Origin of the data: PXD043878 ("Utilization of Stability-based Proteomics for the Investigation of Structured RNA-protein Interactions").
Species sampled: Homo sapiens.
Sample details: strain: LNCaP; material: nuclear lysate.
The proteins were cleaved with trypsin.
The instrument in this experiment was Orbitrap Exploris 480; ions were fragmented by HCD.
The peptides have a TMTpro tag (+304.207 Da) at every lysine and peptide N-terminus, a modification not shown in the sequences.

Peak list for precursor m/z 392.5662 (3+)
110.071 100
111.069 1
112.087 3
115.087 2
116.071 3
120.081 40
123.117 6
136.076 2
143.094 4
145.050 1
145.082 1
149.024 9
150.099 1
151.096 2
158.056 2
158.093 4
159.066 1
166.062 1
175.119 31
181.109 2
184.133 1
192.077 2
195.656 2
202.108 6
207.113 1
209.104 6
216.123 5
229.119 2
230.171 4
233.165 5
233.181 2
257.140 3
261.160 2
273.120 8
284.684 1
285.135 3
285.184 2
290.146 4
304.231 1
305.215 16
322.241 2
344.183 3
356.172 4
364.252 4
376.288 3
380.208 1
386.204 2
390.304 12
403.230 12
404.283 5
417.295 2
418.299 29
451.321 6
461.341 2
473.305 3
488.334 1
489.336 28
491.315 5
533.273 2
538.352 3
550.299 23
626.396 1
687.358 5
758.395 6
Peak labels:
Imm-H	110.07
Imm-R-NH3	112.09
Imm-F	120.08
y1-NH3	158.09
y1	175.12
int(AH-CO)	181.11
int(AH)	209.10
int(LD)	229.12
int(FL-CO)	233.17
int(HF-CO)	257.14
int(FL)	261.16
y2-NH3	273.12
int(HF)	285.14
y2	290.15
intact tag	305.22
y5²⁺	344.18
int(AHF)	356.17
y3-NH3	386.20
a1	390.30
y3	403.23
b1	418.30
a2	461.34
b2	489.34
y4-NH3	533.27
y4	550.30
b3	626.40
y5	687.36
y6	758.40
Interpretation: IAHFLDR (almost certain)
Modifications: only the fixed ones
Theoretical neutral mass: 1174.6783 Da
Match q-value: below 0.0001
Source protein: Eukaryotic translation initiation factor 3 subunit E (EIF3E, P60228)
Protein's organism: Homo sapiens
Order not fixed by the main ion series: none